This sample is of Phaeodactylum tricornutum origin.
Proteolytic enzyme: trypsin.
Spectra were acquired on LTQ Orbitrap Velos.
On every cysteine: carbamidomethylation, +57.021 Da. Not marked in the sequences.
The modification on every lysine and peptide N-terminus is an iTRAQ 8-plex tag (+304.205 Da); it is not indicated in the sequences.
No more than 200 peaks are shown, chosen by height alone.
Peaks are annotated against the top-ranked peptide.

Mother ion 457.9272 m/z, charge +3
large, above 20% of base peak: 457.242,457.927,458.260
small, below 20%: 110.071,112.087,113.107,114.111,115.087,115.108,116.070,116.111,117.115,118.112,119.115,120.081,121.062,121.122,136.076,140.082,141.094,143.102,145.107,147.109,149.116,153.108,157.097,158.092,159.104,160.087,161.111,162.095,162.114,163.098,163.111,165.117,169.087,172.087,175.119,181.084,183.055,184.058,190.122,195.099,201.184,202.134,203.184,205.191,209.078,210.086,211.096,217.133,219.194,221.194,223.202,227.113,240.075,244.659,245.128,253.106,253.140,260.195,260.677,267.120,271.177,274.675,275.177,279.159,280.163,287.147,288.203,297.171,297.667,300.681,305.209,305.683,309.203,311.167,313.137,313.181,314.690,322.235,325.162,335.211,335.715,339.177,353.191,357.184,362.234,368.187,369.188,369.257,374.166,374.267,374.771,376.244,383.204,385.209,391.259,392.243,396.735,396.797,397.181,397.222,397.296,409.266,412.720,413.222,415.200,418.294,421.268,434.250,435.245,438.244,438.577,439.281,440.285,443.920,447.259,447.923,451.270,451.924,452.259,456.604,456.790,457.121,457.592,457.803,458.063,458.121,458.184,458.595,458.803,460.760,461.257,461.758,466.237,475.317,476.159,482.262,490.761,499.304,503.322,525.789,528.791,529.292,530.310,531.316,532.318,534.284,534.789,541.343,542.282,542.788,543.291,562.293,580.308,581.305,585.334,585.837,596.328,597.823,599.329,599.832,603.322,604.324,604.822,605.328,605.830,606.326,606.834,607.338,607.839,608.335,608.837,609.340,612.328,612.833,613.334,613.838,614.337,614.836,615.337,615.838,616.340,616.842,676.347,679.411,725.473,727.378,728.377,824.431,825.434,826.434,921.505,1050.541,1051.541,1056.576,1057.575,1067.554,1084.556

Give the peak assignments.
175.119 (y1+ +R); 288.203 (y2+ +L); 451.270 (y3+ +Y); 580.308 (y4+ +E); 727.378 (y5+ +F); 824.431 (y6+ +P); 412.720 (y6++); 490.761 (y7++ +R); 392.243 (b1+ +S); 274.675 (b2++ +R); 396.735 (b4++ +PF); 921.505 (b5+ +E); 461.257 (b5++); 1084.556 (b6+ +Y); 542.788 (b6++); 599.329 (b7++ +L); 158.092 (y1-NH3+); 271.177 (y2-NH3+); 562.293 (y4-H2O+); 482.262 (y7-NH3++); 531.316 (b2-NH3+); 314.690 (b3-NH3++); 1067.554 (b6-NH3+); 534.284 (b6-NH3++); 1056.576 (a6+); 451.924 (parent-H2O+++); 457.927 (parent+++); 112.087 (Imm-R-NH3); 136.076 (Imm-Y); 305.209 (cleaved tag); 113.107 (reporter ion); 114.111 (reporter ion); 115.108 (reporter ion); 116.111 (reporter ion); 117.115 (reporter ion); 118.112 (reporter ion); 119.115 (reporter ion); 121.122 (reporter ion); 275.177 (b2++ isotope); 413.222 (y6++ isotope); 452.259 (parent-H2O+++ isotope); 461.758 (b5++ isotope); 532.318 (b2-NH3+ isotope); 534.789 (b6-NH3++ isotope); 543.291 (b6++ isotope); 599.832 (b7++ isotope); 728.377 (y5+ isotope); 825.434 (y6+ isotope); 826.434 (y6+ 2nd isotope); 1057.575 (a6+ isotope)

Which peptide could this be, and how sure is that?
1. SRPFEYLR, high, 99%

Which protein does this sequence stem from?
Cell differentiation protein rcd1 (PHATRDRAFT_54813, B7G588), residues 144 to 151.

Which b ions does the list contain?
b1, b2, b4, b5, b6 and b7.

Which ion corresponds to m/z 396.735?
It is b4++ at m/z 396.735: the first 4 residues (SRPF), charge 2+.

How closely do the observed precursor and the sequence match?
From the calculated m/z, 457.9277, an error of -1.1 ppm follows.